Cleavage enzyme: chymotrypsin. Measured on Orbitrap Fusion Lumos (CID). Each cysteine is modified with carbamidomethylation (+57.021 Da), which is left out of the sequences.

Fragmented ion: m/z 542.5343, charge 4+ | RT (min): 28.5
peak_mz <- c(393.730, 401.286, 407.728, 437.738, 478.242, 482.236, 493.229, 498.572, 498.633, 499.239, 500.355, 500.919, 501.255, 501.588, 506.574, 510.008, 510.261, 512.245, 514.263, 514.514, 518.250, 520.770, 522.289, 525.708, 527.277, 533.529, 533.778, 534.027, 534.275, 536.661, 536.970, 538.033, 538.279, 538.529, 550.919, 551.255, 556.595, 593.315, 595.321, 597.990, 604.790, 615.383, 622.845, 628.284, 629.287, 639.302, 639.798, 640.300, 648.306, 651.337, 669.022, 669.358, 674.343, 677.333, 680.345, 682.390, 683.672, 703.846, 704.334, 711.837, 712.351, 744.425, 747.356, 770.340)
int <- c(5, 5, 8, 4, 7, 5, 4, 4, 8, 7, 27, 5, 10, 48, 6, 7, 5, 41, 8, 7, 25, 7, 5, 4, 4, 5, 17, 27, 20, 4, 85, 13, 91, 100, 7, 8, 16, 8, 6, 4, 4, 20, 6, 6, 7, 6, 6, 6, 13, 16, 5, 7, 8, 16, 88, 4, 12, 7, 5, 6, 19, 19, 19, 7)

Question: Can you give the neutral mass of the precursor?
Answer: From (m/z − 1.00728) × 4 we get 2166.108 Da.

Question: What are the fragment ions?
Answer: y3 = 401.286; y4 = 500.355; y5 = 615.383; y6 = 744.425; y11^2 = 622.845; y15^3 = 597.990; y16^3 = 651.337; y17^3 = 680.345; b10^2 = 604.790; b11^2 = 648.306; b12^2 = 712.351; b13^3 = 518.250; b14^3 = 556.595; y9-NH3^2 = 522.289; b11-H2O^2 = 639.302; b11-NH3^2 = 639.798; b12-NH3^2 = 703.846; prec-H2O^4 = 538.033; prec-NH3^4 = 538.279; prec-NH3^4 isotope = 538.529; b11-NH3^2 isotope = 640.300

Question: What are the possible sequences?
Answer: KSCVERYPSTSKEDVRLL [0.99]

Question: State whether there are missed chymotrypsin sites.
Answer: Yes, 1; the enzyme did not cut after L17.